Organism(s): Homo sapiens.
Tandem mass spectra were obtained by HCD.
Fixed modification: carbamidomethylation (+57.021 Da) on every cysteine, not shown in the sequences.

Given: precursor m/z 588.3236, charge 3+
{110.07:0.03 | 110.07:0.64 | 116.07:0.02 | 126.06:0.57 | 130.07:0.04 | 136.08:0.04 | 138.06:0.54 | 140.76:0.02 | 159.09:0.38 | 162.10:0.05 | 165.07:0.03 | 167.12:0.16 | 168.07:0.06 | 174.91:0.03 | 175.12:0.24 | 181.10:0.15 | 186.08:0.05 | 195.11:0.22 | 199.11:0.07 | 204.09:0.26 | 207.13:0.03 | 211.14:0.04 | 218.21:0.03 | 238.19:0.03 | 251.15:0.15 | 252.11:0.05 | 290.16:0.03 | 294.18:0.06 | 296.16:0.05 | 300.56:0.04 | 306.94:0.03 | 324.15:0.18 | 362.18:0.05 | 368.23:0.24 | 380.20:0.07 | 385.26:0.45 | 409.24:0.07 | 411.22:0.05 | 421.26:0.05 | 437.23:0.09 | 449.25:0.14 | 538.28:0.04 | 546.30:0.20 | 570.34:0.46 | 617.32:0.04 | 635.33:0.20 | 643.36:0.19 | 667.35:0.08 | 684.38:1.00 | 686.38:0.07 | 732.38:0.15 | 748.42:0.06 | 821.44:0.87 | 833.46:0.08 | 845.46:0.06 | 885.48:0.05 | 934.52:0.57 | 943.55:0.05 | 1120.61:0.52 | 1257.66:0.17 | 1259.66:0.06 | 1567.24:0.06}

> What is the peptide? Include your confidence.
PPPTLHWLHNGQPLR
How sure: firm
Runners-up: none found

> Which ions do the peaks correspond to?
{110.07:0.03 n/a | 110.07:0.64 H immonium | 116.07:0.02 n/a | 126.06:0.57 n/a | 130.07:0.04 n/a | 136.08:0.04 n/a | 138.06:0.54 n/a | 140.76:0.02 n/a | 159.09:0.38 W immonium | 162.10:0.05 n/a | 165.07:0.03 n/a | 167.12:0.16 a2 | 168.07:0.06 n/a | 174.91:0.03 n/a | 175.12:0.24 y1 | 181.10:0.15 int. PT-H2O | 186.08:0.05 n/a | 195.11:0.22 b2 | 199.11:0.07 int. PT | 204.09:0.26 n/a | 207.13:0.03 n/a | 211.14:0.04 int. PL | 218.21:0.03 n/a | 238.19:0.03 n/a | 251.15:0.15 int. LH | 252.11:0.05 int. HN | 290.16:0.03 n/a | 294.18:0.06 n/a | 296.16:0.05 n/a | 300.56:0.04 n/a | 306.94:0.03 n/a | 324.15:0.18 int. HW | 362.18:0.05 n/a | 368.23:0.24 y3-NH3 | 380.20:0.07 n/a | 385.26:0.45 y3 | 409.24:0.07 int. PPTL | 411.22:0.05 y7^2 | 421.26:0.05 n/a | 437.23:0.09 int. LHW | 449.25:0.14 int. PTLH | 538.28:0.04 int. TLHW | 546.30:0.20 int. PPTLH | 570.34:0.46 y5 | 617.32:0.04 b11-NH3^2 | 635.33:0.20 int. PTLHW | 643.36:0.19 b6 | 667.35:0.08 y6-NH3 | 684.38:1.00 y6 | 686.38:0.07 n/a | 732.38:0.15 int. PPTLHW | 748.42:0.06 int. PTLHWL | 821.44:0.87 y7 | 833.46:0.08 y14^2 | 845.46:0.06 n/a | 885.48:0.05 n/a | 934.52:0.57 y8 | 943.55:0.05 n/a | 1120.61:0.52 y9 | 1257.66:0.17 y10 | 1259.66:0.06 n/a | 1567.24:0.06 n/a}